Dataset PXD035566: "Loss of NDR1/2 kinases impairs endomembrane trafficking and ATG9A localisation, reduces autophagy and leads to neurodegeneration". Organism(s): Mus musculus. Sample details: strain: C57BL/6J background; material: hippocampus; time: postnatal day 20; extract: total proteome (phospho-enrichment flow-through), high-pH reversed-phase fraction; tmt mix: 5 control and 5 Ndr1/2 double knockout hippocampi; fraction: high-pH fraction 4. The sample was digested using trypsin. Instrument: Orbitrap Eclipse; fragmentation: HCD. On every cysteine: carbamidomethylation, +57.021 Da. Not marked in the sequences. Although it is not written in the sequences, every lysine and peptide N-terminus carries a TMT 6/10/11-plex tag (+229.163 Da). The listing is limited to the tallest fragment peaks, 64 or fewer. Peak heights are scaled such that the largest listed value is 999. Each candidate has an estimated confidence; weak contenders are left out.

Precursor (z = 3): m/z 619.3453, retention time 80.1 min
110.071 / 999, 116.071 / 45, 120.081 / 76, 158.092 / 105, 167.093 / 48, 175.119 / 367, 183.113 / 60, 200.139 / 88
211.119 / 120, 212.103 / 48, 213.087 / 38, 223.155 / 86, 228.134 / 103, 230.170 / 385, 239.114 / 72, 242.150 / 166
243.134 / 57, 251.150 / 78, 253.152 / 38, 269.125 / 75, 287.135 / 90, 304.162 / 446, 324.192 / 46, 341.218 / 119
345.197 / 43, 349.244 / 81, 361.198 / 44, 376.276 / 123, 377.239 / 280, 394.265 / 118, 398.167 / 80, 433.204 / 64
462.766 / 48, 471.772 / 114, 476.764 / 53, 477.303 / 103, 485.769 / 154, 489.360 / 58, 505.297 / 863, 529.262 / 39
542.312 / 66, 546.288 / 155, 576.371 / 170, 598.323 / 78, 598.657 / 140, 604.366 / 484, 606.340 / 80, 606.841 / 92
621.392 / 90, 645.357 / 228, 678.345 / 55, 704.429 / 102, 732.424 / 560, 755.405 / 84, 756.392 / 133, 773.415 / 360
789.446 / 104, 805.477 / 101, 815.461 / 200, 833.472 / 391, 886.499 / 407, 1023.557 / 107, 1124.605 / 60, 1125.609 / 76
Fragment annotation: 110.07 [H immonium]; 120.08 [F immonium]; 158.09 [y1-17]; 175.12 [y1]; 200.14 [internal QV-28]; 211.12 [internal TH-28]; 223.16 [internal HL-28]; 228.13 [internal QV]; 230.17 [cleaved tag]; 239.11 [internal TH]; 242.15 [internal LQ]; 243.13 [internal IE]; 251.15 [internal HL]; 287.14 [y2-17]; 304.16 [y2]; 341.22 [internal LQV]; 349.24 [a1]; 377.24 [b1]; 433.20 [y3]; 476.76 [b6-18^2]; 477.30 [a2]; 485.77 [b6^2]; 505.30 [b2]; 529.26 [y4-17]; 542.31 [b7^2]; 546.29 [y4]; 576.37 [a3]; 604.37 [b3]; 606.34 [b8^2]; 606.84 [b8^2 13C]; 645.36 [y5]; 704.43 [a4]; 732.42 [b4]; 755.41 [y6-18]; 756.39 [y6-17]; 773.42 [y6]; 805.48 [a5]; 815.46 [b5-18]; 833.47 [b5]; 886.50 [y7]; 1023.56 [y8]; 1124.61 [y9]; 1125.61 [y9 13C]
Proposed peptide: FQVQTHLQVIEER [0.99]
Modified residues: only the fixed ones
Mass error: -0.8 ppm
Intensity explained: 86%
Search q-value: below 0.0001
Protein: Amyloid beta precursor like protein 1 (Aplp1, Q03157)
Position in protein: 451-463
Order not fixed by the main ion series: none